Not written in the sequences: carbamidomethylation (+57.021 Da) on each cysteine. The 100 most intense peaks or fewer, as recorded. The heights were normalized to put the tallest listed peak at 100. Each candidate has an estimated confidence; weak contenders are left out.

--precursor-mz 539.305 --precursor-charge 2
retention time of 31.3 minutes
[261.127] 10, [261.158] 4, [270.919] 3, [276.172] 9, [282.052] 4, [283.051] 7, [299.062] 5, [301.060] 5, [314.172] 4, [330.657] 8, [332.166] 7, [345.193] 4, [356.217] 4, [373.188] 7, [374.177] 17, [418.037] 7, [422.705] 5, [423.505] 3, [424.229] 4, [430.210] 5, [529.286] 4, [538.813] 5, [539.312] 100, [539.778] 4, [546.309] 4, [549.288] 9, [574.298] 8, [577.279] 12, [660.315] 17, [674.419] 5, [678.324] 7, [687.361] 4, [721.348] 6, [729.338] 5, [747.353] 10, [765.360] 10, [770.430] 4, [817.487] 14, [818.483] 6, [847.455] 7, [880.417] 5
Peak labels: y7 = 817.487; b2 +IM[Oxidation] = 261.127; b3 +A = 332.166; b5 +LE = 574.298; b6 +L = 687.361; y7 isotope = 818.483
Potential peptides:
1. IM[Oxidation]ALELFKP [confident, 98%]
Formula: C51H84N10O13S | Monoisotopic mass: 1076.5940 Da | Share of listed intensity explained: 14% | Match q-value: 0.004 | Protein: DNA-directed RNA polymerase subunit beta' (rpoC, Q1D7U2) | Location: 372-380 | Taxon: Myxococcus xanthus | Precursor neutral mass: 1076.595 Da | Specificity: one end was not made by the enzyme | Order not fixed by the main ion series: I1-M2, L4-E5, F7-P9

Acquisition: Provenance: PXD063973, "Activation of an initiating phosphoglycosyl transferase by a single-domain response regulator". Species of origin: Myxococcus xanthus DK 1622. Experimental condition: strain: DK1622 background; material: cells. Protease for the digest: trypsin. Mass spectrometer: Orbitrap Exploris 480. Fragmentation method: HCD.